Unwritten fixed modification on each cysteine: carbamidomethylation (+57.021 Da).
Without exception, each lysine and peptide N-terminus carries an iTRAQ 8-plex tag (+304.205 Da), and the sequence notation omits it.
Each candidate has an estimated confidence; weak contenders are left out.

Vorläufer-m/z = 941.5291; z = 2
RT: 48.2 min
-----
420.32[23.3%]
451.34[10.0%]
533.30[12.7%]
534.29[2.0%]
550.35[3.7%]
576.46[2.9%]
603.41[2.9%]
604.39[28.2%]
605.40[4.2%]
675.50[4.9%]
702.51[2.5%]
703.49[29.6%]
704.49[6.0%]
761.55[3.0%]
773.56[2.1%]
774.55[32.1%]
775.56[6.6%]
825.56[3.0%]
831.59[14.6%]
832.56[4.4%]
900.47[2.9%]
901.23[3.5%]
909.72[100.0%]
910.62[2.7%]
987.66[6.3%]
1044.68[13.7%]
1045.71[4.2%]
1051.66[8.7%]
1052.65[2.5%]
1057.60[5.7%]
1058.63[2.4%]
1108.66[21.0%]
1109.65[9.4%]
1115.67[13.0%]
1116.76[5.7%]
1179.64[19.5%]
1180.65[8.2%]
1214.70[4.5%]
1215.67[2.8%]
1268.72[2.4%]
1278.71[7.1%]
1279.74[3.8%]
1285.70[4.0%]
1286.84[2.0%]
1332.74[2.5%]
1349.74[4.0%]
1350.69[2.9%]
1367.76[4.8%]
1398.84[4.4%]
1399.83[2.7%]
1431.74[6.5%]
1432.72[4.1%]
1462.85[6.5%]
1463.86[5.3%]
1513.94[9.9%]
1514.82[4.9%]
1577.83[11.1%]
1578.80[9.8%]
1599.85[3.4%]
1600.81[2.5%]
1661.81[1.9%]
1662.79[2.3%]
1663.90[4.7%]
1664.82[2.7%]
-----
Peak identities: 451.34: y1+, 550.35: y2+, 825.56: y4+, 1051.66: y6+, 1108.66: y7+, 1179.64: y8+, 1278.71: y9+, 1349.74: y10+, 1462.85: y11+, 420.32: b1+, 533.30: b2+, 604.39: b3+, 703.49: b4+, 774.55: b5+, 831.59: b6+, 1057.60: b8+, 1431.74: b11+, 576.46: a3+, 534.29: b2+ iso1, 605.40: b3+ iso1, 704.49: b4+ iso1, 775.56: b5+ iso1, 832.56: b6+ iso1, 1052.65: y6+ iso1, 1058.63: b8+ iso1, 1109.65: y7+ iso1, 1180.65: y8+ iso1, 1279.74: y9+ iso1, 1350.69: y10+ iso1, 1432.72: b11+ iso1, 1463.86: y11+ iso1
Assignment: DLAVAGPEM(ox)QVK
Estimated confidence: 0.99
Mods: oxidation on M9
Molecular formula: C68[13C]14H140N20[15N]2O25S
Calculated monoisotopic mass: 1881.0491 Da
Error: -2.9 ppm
Bonds covered: 9 of 11
Measured neutral mass: 1881.044 Da
Residues whose order the peaks leave open: P7-E8, M9-Q10

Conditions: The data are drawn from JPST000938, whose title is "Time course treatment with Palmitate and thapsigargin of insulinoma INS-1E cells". Species: Rattus rattus. The peptides come from proteins digested with trypsin. These are CID spectra acquired on LTQ Orbitrap Velos. Expect fragment mass errors of up to 0.5 m/z.